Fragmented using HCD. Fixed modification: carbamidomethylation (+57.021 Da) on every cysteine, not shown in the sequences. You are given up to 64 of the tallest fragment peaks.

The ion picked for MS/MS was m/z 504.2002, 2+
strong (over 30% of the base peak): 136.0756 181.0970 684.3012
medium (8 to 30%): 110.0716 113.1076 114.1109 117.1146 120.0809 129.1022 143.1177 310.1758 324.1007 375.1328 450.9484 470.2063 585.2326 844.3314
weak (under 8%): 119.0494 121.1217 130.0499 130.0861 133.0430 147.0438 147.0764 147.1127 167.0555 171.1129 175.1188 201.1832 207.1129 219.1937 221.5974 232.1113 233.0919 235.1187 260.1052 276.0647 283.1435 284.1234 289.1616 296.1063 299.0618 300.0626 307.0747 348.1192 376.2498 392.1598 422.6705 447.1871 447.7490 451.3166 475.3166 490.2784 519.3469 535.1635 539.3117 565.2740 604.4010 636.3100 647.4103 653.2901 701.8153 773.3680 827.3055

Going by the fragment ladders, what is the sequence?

The precursor ion at m/z 504.2002 carries charge 2+, so its neutral mass is 1006.386 Da.

Reading from the C-terminal end, the y series starts at water plus a proton (19.018):
y1 147.1127: +128.0949 = K
y2 310.1758: +163.0631 = Y
y3 470.2063: +160.0305 = C(+57.02)
y4 585.2326: +115.0263 = D
y5 684.3012: +99.0686 = V
y6 844.3314: +160.0302 = C(+57.02)
Between the last y ion and the whole peptide (MH+): 163.06 = Y

matched_peptide = YCVDCYK; calculated_mass = 1006.389 Da.

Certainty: 99%
Peaks accounted for: y(1)-18 129.10, y(1)-17 130.09, Imm-C(cam) 133.04, Imm-Y 136.08, y(1) 147.11, int(CV-28) 232.11, int(CV) 260.11, int(DC) 276.06, a(2) 296.11, y(2) 310.18, b(2) 324.10, int(CVD) 375.13, y(6)^2 422.67, y(3) 470.21, int(CVDC) 535.16, y(4) 585.23, y(5) 684.30, y(6)-17 827.31, y(6) 844.33